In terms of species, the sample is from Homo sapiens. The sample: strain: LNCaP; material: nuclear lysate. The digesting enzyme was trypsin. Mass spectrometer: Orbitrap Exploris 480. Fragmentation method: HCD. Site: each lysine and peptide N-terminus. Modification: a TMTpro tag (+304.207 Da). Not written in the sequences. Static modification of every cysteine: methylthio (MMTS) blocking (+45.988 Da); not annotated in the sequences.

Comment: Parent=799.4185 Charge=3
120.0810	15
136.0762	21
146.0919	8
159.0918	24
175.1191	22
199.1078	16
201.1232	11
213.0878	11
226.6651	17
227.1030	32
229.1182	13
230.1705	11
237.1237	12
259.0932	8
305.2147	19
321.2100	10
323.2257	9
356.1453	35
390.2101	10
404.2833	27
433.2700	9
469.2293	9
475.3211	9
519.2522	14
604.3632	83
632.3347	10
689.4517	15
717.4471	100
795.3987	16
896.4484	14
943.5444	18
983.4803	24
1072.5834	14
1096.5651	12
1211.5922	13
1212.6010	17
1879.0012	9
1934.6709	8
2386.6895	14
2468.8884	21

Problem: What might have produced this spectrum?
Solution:
#1 VAELPEEIDISTYIEQSR (99%)

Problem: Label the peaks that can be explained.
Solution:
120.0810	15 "?"
136.0762	21 "Imm-Y"
146.0919	8 "?"
159.0918	24 "?"
175.1191	22 "y1"
199.1078	16 "int(PE-28)"
201.1232	11 "int(IS)"
213.0878	11 "?"
226.6651	17 "?"
227.1030	32 "int(PE)"
229.1182	13 "int(ID)"
230.1705	11 "?"
237.1237	12 "?"
259.0932	8 "int(EE)"
305.2147	19 "whole tag"
321.2100	10 "?"
323.2257	9 "?"
356.1453	35 "int(PEE)"
390.2101	10 "y3"
404.2833	27 "b1"
433.2700	9 "?"
469.2293	9 "int(ELPE)"
475.3211	9 "b2"
519.2522	14 "y4"
604.3632	83 "b3"
632.3347	10 "y5"
689.4517	15 "a4"
717.4471	100 "b4"
795.3987	16 "y6"
896.4484	14 "y7"
943.5444	18 "b6"
983.4803	24 "y8"
1072.5834	14 "b7"
1096.5651	12 "y9"
1211.5922	13 "y10"
1212.6010	17 "y10 M+1"
1879.0012	9 "?"
1934.6709	8 "?"
2386.6895	14 "?"
2468.8884	21 "?"

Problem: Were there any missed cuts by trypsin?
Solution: No missed sites.